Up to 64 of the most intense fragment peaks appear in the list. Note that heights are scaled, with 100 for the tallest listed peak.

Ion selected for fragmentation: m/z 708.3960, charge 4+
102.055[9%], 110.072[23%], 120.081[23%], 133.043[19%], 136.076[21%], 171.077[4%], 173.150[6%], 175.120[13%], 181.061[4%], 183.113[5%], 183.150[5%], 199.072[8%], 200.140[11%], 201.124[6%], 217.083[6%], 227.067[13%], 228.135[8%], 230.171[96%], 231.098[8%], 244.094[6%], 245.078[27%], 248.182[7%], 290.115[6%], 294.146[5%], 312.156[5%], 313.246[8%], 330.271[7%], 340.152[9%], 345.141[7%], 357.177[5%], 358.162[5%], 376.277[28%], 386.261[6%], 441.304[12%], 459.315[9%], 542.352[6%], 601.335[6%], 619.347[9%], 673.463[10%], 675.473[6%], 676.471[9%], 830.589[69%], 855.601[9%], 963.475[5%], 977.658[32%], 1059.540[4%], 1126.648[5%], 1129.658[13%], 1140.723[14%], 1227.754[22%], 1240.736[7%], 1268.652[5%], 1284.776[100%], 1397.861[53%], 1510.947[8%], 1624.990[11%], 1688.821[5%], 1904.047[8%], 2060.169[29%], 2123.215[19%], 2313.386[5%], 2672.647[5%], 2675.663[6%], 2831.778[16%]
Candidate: EDLC(+57.02)TK(+229.16)TENLLGSYFPK(+229.16)K(+229.16) (99%)
Modifications: carbamidomethylation on C4, a TMT 6/10/11-plex tag on K6, a TMT 6/10/11-plex tag on K17 and a TMT 6/10/11-plex tag on K18 | Calculated mass: 2829.5555 Da | From protein: Proteasome activator complex subunit 1 (PSME1, Q06323) | Residues whose order the peaks leave open: E1-D2, T5-E8, P16-K17
What each peak is:
102.055[9%] = a1, 110.072[23%] = ?, 120.081[23%] = immonium F, 133.043[19%] = immonium C(cam), 136.076[21%] = immonium Y, 171.077[4%] = ?, 173.150[6%] = ?, 175.120[13%] = ?, 181.061[4%] = ?, 183.113[5%] = ?, 183.150[5%] = ?, 199.072[8%] = ?, 200.140[11%] = internal-NL-CO, 201.124[6%] = ?, 217.083[6%] = a2, 227.067[13%] = b2-H2O, 228.135[8%] = internal-NL, 230.171[96%] = tag ion, 231.098[8%] = internal-TE, 244.094[6%] = internal-EN, 245.078[27%] = b2, 248.182[7%] = ?, 290.115[6%] = ?, 294.146[5%] = ?, 312.156[5%] = ?, 313.246[8%] = ?, 330.271[7%] = ?, 340.152[9%] = b3-H2O, 345.141[7%] = internal-TEN, 357.177[5%] = internal-ENL, 358.162[5%] = b3, 376.277[28%] = y1, 386.261[6%] = ?, 441.304[12%] = internal-TK(+229.16)-H2O, 459.315[9%] = internal-TK(+229.16), 542.352[6%] = ?, 601.335[6%] = internal-C(+57.02)TK(+229.16)-H2O, 619.347[9%] = internal-C(+57.02)TK(+229.16), 673.463[10%] = ?, 675.473[6%] = ?, 676.471[9%] = ?, 830.589[69%] = y3, 855.601[9%] = ?, 963.475[5%] = ?, 977.658[32%] = y4, 1059.540[4%] = b7-H2O, 1126.648[5%] = ?, 1129.658[13%] = ?, 1140.723[14%] = y5, 1227.754[22%] = y6, 1240.736[7%] = ?, 1268.652[5%] = ?, 1284.776[100%] = y7, 1397.861[53%] = y8, 1510.947[8%] = y9, 1624.990[11%] = y10, 1688.821[5%] = ?, 1904.047[8%] = ?, 2060.169[29%] = ?, 2123.215[19%] = ?, 2313.386[5%] = y14, 2672.647[5%] = ?, 2675.663[6%] = ?, 2831.778[16%] = ?

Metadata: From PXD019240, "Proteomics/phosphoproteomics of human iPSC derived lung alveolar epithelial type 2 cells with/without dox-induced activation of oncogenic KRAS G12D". This sample is of Homo sapiens origin. Protease: trypsin. These spectra were measured on Q Exactive HF-X. These are deconvoluted peaks, so an ion of higher charge, the precursor included, can appear at its 1+ m/z.